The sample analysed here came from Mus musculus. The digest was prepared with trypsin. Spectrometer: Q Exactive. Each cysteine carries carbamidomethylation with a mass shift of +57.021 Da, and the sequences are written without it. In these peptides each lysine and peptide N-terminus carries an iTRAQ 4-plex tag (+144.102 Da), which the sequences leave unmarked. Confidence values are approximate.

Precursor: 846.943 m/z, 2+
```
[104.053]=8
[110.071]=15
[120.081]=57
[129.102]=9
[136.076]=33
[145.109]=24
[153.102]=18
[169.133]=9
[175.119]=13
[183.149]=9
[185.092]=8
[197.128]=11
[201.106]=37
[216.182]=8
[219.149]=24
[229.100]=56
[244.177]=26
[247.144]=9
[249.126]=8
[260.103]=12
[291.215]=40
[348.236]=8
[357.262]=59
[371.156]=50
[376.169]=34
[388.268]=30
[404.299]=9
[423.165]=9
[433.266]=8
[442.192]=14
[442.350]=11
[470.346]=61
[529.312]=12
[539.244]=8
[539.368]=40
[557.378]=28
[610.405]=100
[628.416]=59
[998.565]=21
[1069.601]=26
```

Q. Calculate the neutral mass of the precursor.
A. 1691.871 Da, where the mass equals 2 times (m/z − 1.00728).

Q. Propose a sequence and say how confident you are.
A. VIISAPSADAPMFVM
How sure: 99%

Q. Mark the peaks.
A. imm. M 104.053, imm. F 120.081, intact tag 145.109, PS internal 185.092, PM-CO internal 201.106, a1 216.182, FV-CO internal 219.149, PM internal 229.100, b1 244.177, FV internal 247.144, y2 249.126, b2 357.262, PSAD internal 371.156, PMF internal 376.169, PSADA internal 442.192, a3 442.350, b3 470.346, PSADAP internal 539.244, b4-H2O 539.368, b4 557.378, b5-H2O 610.405, b5 628.416, b9 998.565, b10 1069.601

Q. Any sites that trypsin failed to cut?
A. No.

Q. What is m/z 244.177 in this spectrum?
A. You are looking at b1 at m/z 244.177, which corresponds to the first residue (V), charge 1+.